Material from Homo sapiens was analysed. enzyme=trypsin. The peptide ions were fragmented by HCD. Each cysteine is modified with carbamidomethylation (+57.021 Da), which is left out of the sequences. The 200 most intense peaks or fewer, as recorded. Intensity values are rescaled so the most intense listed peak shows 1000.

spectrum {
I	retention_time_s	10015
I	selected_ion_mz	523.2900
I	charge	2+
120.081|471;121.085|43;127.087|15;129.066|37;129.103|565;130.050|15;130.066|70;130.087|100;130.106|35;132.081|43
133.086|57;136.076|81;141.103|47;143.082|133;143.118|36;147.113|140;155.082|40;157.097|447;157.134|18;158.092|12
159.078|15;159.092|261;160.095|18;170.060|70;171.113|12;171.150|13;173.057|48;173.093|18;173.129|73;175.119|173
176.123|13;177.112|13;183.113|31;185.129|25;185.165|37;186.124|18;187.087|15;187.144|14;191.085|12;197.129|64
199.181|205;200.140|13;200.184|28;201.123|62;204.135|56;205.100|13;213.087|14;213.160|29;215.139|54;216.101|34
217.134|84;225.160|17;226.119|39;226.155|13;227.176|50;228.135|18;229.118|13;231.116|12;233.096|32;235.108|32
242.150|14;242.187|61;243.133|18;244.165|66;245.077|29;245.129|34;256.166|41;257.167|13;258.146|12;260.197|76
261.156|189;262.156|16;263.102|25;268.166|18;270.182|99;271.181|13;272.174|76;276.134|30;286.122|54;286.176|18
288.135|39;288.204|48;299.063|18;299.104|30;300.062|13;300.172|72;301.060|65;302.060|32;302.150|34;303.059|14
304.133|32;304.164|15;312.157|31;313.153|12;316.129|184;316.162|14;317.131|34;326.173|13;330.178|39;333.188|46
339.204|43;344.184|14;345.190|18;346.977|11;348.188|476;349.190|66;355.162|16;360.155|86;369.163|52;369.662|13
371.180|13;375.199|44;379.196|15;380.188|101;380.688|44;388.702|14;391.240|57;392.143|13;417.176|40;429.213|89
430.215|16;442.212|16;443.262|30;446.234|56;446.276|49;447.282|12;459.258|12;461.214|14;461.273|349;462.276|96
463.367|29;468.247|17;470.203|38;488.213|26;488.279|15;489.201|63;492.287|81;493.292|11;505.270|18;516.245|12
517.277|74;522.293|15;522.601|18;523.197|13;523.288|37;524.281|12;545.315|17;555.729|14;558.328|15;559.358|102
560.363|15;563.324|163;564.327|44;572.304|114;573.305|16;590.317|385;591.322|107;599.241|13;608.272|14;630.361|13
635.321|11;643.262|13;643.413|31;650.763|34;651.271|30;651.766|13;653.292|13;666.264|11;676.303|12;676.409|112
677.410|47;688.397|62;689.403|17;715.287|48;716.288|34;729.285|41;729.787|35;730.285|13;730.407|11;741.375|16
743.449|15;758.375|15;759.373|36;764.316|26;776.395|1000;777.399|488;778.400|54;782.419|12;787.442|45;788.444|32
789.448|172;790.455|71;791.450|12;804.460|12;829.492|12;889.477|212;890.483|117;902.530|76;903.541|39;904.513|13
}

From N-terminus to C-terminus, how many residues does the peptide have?
The peptide has 9 residues.

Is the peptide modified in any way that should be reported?
Yes. Reportable: carbamylation on the N-terminus.

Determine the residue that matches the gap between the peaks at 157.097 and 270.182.
Taking the difference yields 113.085, in agreement with leucine or isoleucine (L/I), residue mass 113.084.

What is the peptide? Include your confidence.
(carb)-LIWEISGGK, probable

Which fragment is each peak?
a1+	129.103
y1-NH3+	130.087
y1+	147.113
b1+	157.097
imm(W)	159.092
imm(W) isotope	160.095
int. IS-CO	173.129
int. IS-H2O	183.113
y2-H2O+	186.124
int. IS	201.123
y2+	204.135
int. EI-CO	215.139
a2+	242.187
int. EI	243.133
int. ISG	258.146
y3+	261.156
b2+	270.182
int. WE-CO	288.135
int. IW	300.172
int. WE	316.129
int. WE isotope	317.131
y4-H2O+	330.178
y4+	348.188
y4+ isotope	349.190
y7-NH3++	380.188
y7-NH3++ isotope	380.688
y7++	388.702
int. IWE	429.213
int. IWE isotope	430.215
y5-H2O+	443.262
y5+	461.273
y5+ isotope	462.276
int. WEIS	516.245
precursor++	523.288
y6-H2O+	572.304
y6-H2O+ isotope	573.305
y6+	590.317
y6+ isotope	591.322
y7-NH3+	759.373
y7+	776.395
y7+ isotope	777.399
y7+ 2nd isotope	778.400
y8+	889.477
y8+ isotope	890.483

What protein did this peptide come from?
Zinc finger CCCH domain-containing protein 11A (ZC3H11A, O75152), residues 776 to 784.